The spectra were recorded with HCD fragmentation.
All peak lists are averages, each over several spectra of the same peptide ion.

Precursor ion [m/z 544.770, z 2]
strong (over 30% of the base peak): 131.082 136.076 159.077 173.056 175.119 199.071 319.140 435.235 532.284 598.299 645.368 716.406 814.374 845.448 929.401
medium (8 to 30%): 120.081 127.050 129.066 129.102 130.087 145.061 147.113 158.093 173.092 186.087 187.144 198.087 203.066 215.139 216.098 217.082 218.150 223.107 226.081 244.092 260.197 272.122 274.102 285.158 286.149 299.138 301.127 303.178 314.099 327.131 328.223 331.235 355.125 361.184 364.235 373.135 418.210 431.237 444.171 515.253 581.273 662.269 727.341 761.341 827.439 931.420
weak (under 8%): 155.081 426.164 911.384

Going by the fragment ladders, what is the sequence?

Neutral precursor mass: 1087.525 Da, from m/z 544.770 at charge 2+.

Start at 19.018 (water plus a proton) and follow the y series from the C-terminus:
y1 175.119: +156.101 = R
y2 303.178: +128.059 = Q
y3 431.237: +128.059 = Q
y4 532.284: +101.047 = T
y5 645.368: +113.084 = L/I
y6 716.406: +71.038 = A
y7 845.448: +129.042 = E
Last y -> MH+ (whole peptide): 243.08 = a gap that fits D + Q, or E + N, or G + W (order open)

b series, read from the N-terminus, beginning at a proton (1.007):
b2 173.056: +172.049 = a gap that fits D + G (order open)
b3 244.092: +71.036 = A
b4 373.135: +129.043 = E
b5 444.171: +71.036 = A

Putting the steps together: [gap 172.049]AEALTQQR. This is not a full sequence. Each L may be isoleucine.

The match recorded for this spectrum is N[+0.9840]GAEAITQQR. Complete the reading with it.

- N[+0.9840]G: calculated 172.048, observed 172.049
Total: 1087.526 Da calculated, 1087.525 Da from the precursor.

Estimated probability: 99%
Interpreted peaks: 129.07 int(GA); 145.06 a2; 158.09 y1-NH3; 173.06 b2; 175.12 y1; 187.14 int(IT-CO); 215.14 int(IT); 216.10 a3; 226.08 b3-H2O; 244.09 b3; 272.12 int(AEA); 286.15 y2-NH3; 303.18 y2; 355.13 b4-H2O; 373.14 b4; 426.16 b5-H2O; 431.24 y3; 444.17 b5; 515.25 y4-NH3; 532.28 y4; 645.37 y5; 716.41 y6; 827.44 y7-H2O; 845.45 y7